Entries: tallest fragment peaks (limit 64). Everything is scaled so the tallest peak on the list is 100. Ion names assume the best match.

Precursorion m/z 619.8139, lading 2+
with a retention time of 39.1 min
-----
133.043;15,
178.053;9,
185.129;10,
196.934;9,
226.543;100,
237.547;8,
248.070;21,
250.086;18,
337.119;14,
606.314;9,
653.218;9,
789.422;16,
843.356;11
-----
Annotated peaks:
250.086	y2+ +C(cam)A
337.119	y3+ +S
185.129	b2+ +LA
789.422	b7+
133.043	immonium C(cam)
Interpretation: LAPEHQIISC(cam)A (90%)
Mods: carbamidomethylation on C10 | Chemical formula: C53H87N15O17S | Theoretical neutral mass: 1237.6125 Da | Error: +0.6 ppm | Explained intensity: 30% | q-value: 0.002 | Precursor neutral mass: 1237.613 Da | Termini: one end was not made by the enzyme | Order taken from the database: L1-A2, P3-I7, C10-A11

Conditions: Sample from Fervidobacterium gondwanense DSM 13020. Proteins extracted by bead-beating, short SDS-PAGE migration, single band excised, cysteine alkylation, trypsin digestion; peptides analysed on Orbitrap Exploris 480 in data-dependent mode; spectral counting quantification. Sample details: strain: DSM 13020; genome: CP126501. The peptides result from digestion with trypsin. Analysis was carried out on Orbitrap Exploris 480.